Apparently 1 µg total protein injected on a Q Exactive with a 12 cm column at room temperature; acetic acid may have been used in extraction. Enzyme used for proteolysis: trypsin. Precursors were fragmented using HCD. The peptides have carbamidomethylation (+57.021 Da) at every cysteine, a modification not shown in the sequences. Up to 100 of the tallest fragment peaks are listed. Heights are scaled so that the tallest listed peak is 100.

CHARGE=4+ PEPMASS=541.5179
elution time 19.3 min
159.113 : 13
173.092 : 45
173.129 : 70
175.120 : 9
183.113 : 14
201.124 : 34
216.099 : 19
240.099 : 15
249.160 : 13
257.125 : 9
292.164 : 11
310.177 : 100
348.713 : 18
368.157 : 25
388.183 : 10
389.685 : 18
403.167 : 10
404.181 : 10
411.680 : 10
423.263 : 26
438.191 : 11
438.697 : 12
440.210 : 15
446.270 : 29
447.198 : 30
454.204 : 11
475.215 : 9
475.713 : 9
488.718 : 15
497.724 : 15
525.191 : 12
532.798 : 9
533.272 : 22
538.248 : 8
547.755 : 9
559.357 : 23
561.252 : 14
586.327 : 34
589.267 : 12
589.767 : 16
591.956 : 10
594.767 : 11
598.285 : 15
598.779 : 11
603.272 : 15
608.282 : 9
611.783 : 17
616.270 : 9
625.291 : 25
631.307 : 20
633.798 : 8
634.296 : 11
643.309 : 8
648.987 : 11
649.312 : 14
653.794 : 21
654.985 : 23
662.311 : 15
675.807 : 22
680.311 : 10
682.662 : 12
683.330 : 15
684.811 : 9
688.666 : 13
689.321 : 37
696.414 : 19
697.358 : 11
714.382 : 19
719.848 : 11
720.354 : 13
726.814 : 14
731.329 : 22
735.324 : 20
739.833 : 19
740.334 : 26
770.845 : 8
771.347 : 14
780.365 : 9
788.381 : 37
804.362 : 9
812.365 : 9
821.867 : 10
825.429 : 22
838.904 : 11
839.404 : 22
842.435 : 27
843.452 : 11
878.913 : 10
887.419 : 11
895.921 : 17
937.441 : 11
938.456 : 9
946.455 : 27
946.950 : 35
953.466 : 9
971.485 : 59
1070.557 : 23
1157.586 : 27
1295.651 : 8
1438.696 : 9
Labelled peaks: y2 at 310.177, y3 at 423.263, y4 at 586.327, y5 at 714.382, y6 at 842.435, y7 at 971.485, y8 at 1070.557, y9 at 1157.586, y12 at 1438.696, y12^2 at 719.848, y13^2 at 788.381, y14^2 at 838.904, y15^2 at 895.921, y16^2 at 946.455, y16^3 at 631.307, y17^3 at 654.985, y18^3 at 688.666, b2 at 201.124, y2-H2O at 292.164, y5-NH3 at 697.358, y6-NH3 at 825.429, y7-H2O at 953.466, y15-NH3^2 at 887.419, y16-H2O^2 at 937.441, b2-H2O at 183.113, b11-H2O^2 at 538.248, b15-H2O^2 at 780.365, a2 at 173.129, internal TATN at 388.183, internal TNTH at 454.204, internal QQYI at 533.272, y12^2 M+1 at 720.354, y14^2 M+1 at 839.404, y16^2 M+1 at 946.950
Proposed sequence: VTATNTHGSHSVEQQYIYK
Estimated confidence: almost certain, 99%
PTMs: none
Theoretical neutral mass: 2162.0392 Da
Cleavages seen: 15 of 18
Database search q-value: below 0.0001
Neutral mass: 2162.042 Da
Stretches of unproven order: G8-H10, Y18-K19